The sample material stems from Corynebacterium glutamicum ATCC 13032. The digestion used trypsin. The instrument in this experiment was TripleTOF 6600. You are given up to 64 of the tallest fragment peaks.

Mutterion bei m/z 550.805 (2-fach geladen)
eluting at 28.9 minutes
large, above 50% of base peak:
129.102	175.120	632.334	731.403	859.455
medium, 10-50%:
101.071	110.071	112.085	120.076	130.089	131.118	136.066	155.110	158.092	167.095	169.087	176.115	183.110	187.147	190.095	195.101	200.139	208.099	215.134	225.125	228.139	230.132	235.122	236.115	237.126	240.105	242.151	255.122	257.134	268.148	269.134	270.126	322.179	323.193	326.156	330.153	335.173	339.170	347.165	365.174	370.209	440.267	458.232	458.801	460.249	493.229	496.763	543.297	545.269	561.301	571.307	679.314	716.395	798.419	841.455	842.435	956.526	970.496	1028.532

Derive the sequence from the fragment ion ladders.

Neutral mass 1099.595 Da (precursor m/z 550.805, 2+).

From a start of water plus a proton (19.018), the y ions read from the C-terminal end:
y1 175.120: +156.102 = R
y3 347.165: +172.045 = perhaps D + G (order unknown)
y4 460.249: +113.084 = L/I
y5 561.301: +101.052 = T
y6 632.334: +71.033 = A
y7 731.403: +99.069 = V
y8 859.455: +128.052 = Q
Remaining mass between the last y ion and MH+: 241.15 = perhaps L/I + Q (order unknown)

Reading the b ions from the N-terminus, with a proton (1.007) as the start:
b2 242.151: +241.144 = perhaps L/I + Q (order unknown)
b3 370.209: +128.058 = Q

Putting the steps together: <241.144>QVATL<172.045>R. This is not a full sequence. Read L as L or I.

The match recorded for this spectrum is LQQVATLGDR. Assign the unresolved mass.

Gap 241.144 -> LQ (241.143)
Gap 172.045 -> GD (172.048)
Whole peptide: calculated 1099.599 Da, measured 1099.595.

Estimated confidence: 99%
Explained peaks:
* 101.071 = immonium Q
* 158.092 = y1-NH3
* 175.120 = y1
* 225.125 = b2-NH3
* 242.151 = b2
* 347.165 = y3
* 370.209 = b3
* 460.249 = y4
* 543.297 = y5-H2O
* 561.301 = y5
* 632.334 = y6
* 731.403 = y7
* 841.455 = y8-H2O
* 842.435 = y8-NH3
* 859.455 = y8
* 970.496 = y9-NH3